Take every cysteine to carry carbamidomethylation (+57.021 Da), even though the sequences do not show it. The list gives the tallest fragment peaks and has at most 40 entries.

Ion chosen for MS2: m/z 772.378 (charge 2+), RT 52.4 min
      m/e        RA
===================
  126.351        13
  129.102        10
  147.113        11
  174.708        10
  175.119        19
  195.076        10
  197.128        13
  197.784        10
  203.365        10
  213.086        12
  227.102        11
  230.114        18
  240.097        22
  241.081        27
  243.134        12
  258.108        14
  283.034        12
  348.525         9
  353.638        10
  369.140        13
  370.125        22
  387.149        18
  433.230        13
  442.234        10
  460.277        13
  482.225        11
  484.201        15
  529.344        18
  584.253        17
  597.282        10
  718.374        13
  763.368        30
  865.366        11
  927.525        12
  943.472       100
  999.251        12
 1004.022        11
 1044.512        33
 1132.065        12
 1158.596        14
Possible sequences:
1) QEELTPEEQLAEK, probability 99%
Mods: none
Theoretical neutral mass: 1542.7413 Da
Matched intensity: 62%
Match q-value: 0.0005
Source protein: Eukaryotic translation initiation factor 3 subunit J (EIF3J, A0A671VB97)
Residues: 191-203
Taxon: Sparus aurata
Residues the ladder does not order: Q1-E2, P6-Q9, L10-E12
Fragment annotation:
- y1, 147.113
- y4, 460.277
- y8, 943.472
- y9, 1044.512
- b2, 258.108
- b3, 387.149
- y1-H2O, 129.102
- b2-H2O, 240.097
- b2-NH3, 241.081
- b3-H2O, 369.140
- b3-NH3, 370.125
- b4-H2O, 482.225
- b5-NH3, 584.253
- a2, 230.114
- p-H2O^2+, 763.368
- int PE, 227.102
- int EL, 243.134
- int PEEQ, 484.201
- int PEEQL, 597.282

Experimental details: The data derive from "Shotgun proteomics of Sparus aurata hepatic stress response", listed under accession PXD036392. The specimen is from Sparus aurata. Proteolytic enzyme: trypsin. These spectra were measured on Q Exactive.